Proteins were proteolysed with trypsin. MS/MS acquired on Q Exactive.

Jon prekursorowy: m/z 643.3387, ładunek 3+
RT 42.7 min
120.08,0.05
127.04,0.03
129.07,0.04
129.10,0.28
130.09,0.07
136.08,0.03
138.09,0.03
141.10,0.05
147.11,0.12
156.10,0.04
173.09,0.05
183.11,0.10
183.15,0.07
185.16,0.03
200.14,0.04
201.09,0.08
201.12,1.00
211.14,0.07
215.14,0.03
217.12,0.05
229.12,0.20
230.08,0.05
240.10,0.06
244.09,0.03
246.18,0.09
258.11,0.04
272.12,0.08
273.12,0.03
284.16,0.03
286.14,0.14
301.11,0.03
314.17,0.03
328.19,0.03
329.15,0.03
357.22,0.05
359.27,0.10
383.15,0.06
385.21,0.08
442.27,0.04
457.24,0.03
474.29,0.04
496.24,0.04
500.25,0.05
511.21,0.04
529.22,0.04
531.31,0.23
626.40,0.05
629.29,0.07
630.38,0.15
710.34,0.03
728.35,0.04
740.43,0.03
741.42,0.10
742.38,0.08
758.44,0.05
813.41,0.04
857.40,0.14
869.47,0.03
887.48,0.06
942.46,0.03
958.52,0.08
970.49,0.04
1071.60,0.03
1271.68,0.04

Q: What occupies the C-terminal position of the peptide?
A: Lysine, i.e. K.

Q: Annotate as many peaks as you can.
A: {"147.11": "y1", "246.18": "y2", "359.27": "y3", "474.29": "y4", "531.31": "y5", "630.38": "y6", "758.44": "y7", "887.48": "y8", "958.52": "y9", "1071.60": "y10", "1271.68": "y12", "229.12": "b2", "286.14": "b3", "529.22": "b6", "728.35": "b8", "857.40": "b9", "970.49": "b10", "129.10": "y1-H2O", "130.09": "y1-NH3", "740.43": "y7-H2O", "741.42": "y7-NH3", "869.47": "y8-H2O", "813.41": "y16-NH3^2+", "383.15": "b4-H2O", "511.21": "b6-H2O", "710.34": "b8-H2O", "201.12": "a2", "129.07": "int(GA)", "173.09": "int(AE-CO)", "200.14": "int(AK)", "201.09": "int(AE)", "230.08": "int(GDG)", "240.10": "int(EQ-H2O)", "244.09": "int(DGA)", "258.11": "int(EQ)", "272.12": "int(VGD)", "301.11": "int(GDGA)", "314.17": "int(AEI)", "329.15": "int(AEQ)", "385.21": "int(AEIA)", "442.27": "int(KAEI)"}

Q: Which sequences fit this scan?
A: {"DLGDGAKAEIAEQVGDLVK": 0.99}

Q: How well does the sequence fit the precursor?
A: Theory gives m/z 643.3372; the error is then +2.3 ppm.